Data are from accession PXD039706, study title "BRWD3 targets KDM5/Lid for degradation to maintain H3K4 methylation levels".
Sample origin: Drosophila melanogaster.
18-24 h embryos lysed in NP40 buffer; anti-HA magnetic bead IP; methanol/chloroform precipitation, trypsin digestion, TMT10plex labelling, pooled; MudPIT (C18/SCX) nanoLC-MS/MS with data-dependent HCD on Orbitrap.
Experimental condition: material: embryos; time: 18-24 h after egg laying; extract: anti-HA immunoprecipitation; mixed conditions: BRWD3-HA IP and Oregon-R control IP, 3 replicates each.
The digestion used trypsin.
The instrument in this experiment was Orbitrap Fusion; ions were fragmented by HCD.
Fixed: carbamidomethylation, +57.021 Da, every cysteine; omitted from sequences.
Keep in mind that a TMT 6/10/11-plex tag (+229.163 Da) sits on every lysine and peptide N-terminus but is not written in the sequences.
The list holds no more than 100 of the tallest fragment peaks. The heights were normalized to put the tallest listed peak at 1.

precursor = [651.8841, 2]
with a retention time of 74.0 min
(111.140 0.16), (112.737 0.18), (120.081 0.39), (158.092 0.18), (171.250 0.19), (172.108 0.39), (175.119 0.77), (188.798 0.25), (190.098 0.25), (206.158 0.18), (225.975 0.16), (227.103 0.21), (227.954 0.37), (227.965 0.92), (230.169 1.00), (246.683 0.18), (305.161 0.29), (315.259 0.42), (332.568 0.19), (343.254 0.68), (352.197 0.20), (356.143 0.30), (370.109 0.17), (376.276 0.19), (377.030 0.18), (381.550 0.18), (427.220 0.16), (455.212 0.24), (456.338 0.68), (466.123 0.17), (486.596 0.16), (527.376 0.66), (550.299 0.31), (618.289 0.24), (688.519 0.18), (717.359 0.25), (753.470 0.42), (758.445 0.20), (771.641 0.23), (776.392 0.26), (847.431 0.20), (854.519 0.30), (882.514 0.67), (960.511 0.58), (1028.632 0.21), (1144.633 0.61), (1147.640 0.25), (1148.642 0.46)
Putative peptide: LLAPEEVFR (0.99)
Modified residues: only the fixed ones | Mass error: -0.8 ppm | Explained intensity: 53% | Bonds covered: 6 of 8 | Species: Drosophila melanogaster | Measured neutral mass: 1301.754 Da
Fragment ions:
intact tag: 230.169
y1: 175.119
b2: 456.338
b1: 343.254
b6: 882.514
b3: 527.376
y8: 960.511
b5: 753.470
a1: 315.259
immonium F: 120.081
y4: 550.299
a6: 854.519
internal PEE: 356.143
y2-NH3: 305.161
y6: 776.392
internal PEEV: 455.212
internal PE: 227.103
y7: 847.431
y1-NH3: 158.092